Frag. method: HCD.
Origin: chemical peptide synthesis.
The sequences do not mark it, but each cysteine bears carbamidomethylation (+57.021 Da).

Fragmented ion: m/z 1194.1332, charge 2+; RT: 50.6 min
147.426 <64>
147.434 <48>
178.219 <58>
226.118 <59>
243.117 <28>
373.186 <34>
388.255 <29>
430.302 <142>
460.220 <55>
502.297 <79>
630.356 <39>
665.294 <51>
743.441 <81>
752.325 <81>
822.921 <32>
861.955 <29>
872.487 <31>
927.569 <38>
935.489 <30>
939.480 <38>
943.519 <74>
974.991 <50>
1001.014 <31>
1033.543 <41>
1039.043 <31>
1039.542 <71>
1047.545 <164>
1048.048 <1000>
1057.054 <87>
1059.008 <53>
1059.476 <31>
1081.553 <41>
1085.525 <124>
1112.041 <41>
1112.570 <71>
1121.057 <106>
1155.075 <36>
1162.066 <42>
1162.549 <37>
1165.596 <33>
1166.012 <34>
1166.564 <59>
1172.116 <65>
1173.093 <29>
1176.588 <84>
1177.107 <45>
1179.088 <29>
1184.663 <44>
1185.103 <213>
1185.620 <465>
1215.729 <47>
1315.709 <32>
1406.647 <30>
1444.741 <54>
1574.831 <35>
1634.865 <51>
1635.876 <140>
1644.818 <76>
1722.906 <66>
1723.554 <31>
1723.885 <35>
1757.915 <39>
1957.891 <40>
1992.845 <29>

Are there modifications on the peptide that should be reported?
No modifications to list.

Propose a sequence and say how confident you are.
LLQTTRTLQEMEAELQNLQK
How sure: confident, 99%
Competing matches: none close

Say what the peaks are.
| m/z | ion |
|---|---|
| 1048.048 | b18-H2O²⁺ |
| 1185.620 | prec-NH3²⁺ |
| 1057.054 | b18²⁺ |
| 743.441 | y6 |
| 502.297 | y4 |
| 1644.818 | b14 |
| 943.519 | y8 |
| 1112.570 | b19-NH3²⁺ |
| 1444.741 | b12 |
| 1184.663 | b10 |
| 1757.915 | b15 |
| 630.356 | y5 |
| 927.569 | b8 |
| 822.921 | b14²⁺ |
| 1315.709 | b11 |
| 872.487 | y7 |
| 388.255 | y3 |

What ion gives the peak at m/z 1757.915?
The ion at m/z 1757.915 is b15, corresponding to the first 15 residues (LLQTTRTLQEMEAEL), charge 1+.

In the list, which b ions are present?
b8, b10, b11, b12, b14, b15 and b18.

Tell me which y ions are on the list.
y3, y4, y5, y6, y7 and y8.